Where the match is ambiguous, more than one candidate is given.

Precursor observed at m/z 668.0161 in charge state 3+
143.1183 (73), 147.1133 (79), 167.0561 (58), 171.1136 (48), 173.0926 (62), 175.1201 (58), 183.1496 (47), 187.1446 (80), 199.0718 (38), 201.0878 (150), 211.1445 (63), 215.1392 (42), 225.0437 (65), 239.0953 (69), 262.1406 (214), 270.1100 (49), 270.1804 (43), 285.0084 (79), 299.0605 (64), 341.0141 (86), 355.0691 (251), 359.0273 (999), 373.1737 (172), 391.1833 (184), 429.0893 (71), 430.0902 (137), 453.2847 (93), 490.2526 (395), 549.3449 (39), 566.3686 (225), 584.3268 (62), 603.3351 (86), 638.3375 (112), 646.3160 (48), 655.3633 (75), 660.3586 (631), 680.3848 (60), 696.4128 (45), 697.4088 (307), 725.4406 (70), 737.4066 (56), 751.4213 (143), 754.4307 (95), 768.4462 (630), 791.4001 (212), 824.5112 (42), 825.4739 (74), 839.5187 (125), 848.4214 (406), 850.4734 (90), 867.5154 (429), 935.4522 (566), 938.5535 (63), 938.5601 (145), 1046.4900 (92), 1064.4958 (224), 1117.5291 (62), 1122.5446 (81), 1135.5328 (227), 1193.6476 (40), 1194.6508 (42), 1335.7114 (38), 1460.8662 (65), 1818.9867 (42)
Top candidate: IPLAK(+43.01)MAVAESGMGIVEDK
Chance of being right: 85%
Molecular formula: C86H148N22O28S2
Monoisotopic mass: 2001.0275 Da
Mass error: -0.5 ppm
Backbone bonds with an ion: 15 of 18
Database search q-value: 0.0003
Precursor neutral mass: 2001.026 Da
Residues whose order the peaks leave open: I1-P2, L3-K5
Annotated peaks: y1 147.1133, y2 262.1406, y3 391.1833, y4 490.2526, y5 603.3351, y6 660.3586, y7 791.4001, y8 848.4214, y9 935.4522, y10 1064.4958, y11 1135.5328, b2 211.1445, b5 566.3686, b6 697.4088, b7 768.4462, b8 867.5154, b9 938.5535, y3-H2O 373.1737, y10-H2O 1046.4900, y11-H2O 1117.5291, b5-NH3 549.3449, b6-NH3 680.3848, b7-NH3 751.4213, b12-H2O 1193.6476, a2 183.1496, a8 839.5187, internal-AV-CO 143.1183, internal-AV 171.1136, internal-AE-CO 173.0926, internal-AE 201.0878, internal-GIV 270.1804, internal-PLAK(+43.01) 453.2847, internal-PLAK(+43.01)M 584.3268, internal-PLAK(+43.01)MA 655.3633, b12-H2O M+1 1194.6508

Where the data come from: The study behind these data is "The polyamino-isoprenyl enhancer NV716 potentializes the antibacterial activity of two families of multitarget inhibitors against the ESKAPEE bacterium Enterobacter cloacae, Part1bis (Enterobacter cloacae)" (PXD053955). Biological source: Enterobacter cloacae. Proteins were proteolysed with trypsin. These spectra were measured on Q Exactive Plus. Where isotope peaks gave a fragment's charge, it was converted to its singly charged m/z.